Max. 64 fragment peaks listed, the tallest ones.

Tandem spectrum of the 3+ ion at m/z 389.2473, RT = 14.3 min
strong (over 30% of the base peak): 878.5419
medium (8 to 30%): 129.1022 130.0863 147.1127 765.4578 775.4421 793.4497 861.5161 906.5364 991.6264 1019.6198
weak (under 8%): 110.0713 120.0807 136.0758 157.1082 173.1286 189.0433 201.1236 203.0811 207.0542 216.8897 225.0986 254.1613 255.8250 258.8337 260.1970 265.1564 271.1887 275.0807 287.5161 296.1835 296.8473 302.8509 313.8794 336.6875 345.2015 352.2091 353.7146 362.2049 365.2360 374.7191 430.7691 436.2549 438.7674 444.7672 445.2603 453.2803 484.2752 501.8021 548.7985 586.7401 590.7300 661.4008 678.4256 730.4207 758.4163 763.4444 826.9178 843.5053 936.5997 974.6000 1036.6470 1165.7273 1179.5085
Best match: RRKQHSLLK
Estimated probability: 99%
Could also be: none
Modifications: none; Elemental formula: C50H92N20O12; Calculated monoisotopic mass: 1164.7204 Da; Precursor mass error: -0.2 ppm; Share of listed intensity explained: 69%; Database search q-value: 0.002; Protein match: Small ribosomal subunit protein uS19 (RPS15, P62841); Protein positions: 50-58; Neutral mass: 1164.720 Da; Order not shown by the fragments: K3-H5
Peaks accounted for:
878.54: a7
906.54: b7
793.45: b6
991.63: a8
130.09: y1-NH3
129.10: y1-H2O
775.44: b6-H2O
147.11: y1
765.46: a6
1019.62: b8
110.07: imm H
445.26: b7-NH3++
1165.73: prec
444.77: b7-H2O++
353.71: b5++
260.20: y2
345.20: b5-NH3++
157.11: b2++
296.18: b2-NH3
501.80: b8-NH3++

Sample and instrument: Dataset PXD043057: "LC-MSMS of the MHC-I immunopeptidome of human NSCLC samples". In terms of species, the sample is from Homo sapiens. Proteogenomic study of the MHC class I immunopeptidome of primary non-small cell lung cancer tumors, using sample-specific RNA-seq databases to identify MHC I-associated peptides and classify them as mutated or unmutated tumor antigens. All runs are tumor samples from individual patients, some injected twice, with no treatment or control groups. The sample: material: lung tumor tissue; clinical group: non-small cell lung carcinoma; extract: MHC class I immunoprecipitation (W6/32), eluted peptides. No protease digestion was performed before the peptides were measured. Instrument for these spectra: orbitrap.